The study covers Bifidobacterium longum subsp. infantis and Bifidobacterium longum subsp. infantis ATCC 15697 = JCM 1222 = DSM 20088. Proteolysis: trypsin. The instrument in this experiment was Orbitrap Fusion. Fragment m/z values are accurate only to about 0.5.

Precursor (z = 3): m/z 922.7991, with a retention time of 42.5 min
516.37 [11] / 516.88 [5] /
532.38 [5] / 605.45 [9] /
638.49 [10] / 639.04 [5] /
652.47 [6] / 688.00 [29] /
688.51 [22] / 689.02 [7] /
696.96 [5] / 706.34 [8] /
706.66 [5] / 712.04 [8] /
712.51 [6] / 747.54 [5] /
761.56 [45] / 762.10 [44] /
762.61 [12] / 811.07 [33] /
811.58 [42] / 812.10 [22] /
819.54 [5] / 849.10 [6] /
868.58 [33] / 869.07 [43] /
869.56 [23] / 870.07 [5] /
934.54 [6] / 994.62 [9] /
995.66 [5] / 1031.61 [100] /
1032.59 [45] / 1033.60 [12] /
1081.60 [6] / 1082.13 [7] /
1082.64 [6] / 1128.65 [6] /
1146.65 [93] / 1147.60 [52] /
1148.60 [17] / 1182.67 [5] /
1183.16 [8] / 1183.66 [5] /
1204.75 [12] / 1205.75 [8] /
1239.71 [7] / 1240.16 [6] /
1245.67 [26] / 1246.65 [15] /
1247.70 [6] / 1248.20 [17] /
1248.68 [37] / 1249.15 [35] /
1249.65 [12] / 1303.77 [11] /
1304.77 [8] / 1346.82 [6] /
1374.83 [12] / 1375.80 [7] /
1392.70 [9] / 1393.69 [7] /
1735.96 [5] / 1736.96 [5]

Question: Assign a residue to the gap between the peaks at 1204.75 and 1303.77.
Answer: The gap equals 99.02 and corresponds to valine (V), which has a residue mass of 99.07.

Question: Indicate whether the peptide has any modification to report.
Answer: No modifications to list.

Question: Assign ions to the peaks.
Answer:
y5	605.45
y6 +T	706.34
y7 +L	819.54
y8 +D	934.54
y9 +P	1031.61
y9++	516.37
y10 +D	1146.65
y11 +V	1245.67
y12 +F	1392.70
y12++	696.96
b5	532.38
b9	994.62
b11 +PI	1204.75
b12 +V	1303.77
b12++	652.47
b13 +A	1374.83
b14++ +F	761.56
b15++ +V	811.07
b16 +D	1735.96
b16++	868.58
b20++	1081.60
b22++ +DS	1182.67
b23++ +M	1248.20
y10-H2O	1128.65
b13++ or y12-H2O++	688.00
b9 isotope	995.66
y9 isotope	1032.59
y10 isotope	1147.60
b11 isotope	1205.75
y11 isotope	1246.65
b12 isotope	1304.77
b13 isotope	1375.80
y12 isotope	1393.69
b16 isotope	1736.96

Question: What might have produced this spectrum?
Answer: FVAVDPHDIPIVAFVDPDLTDSMPR
Posterior probability: 0.99
Competing matches: none in contention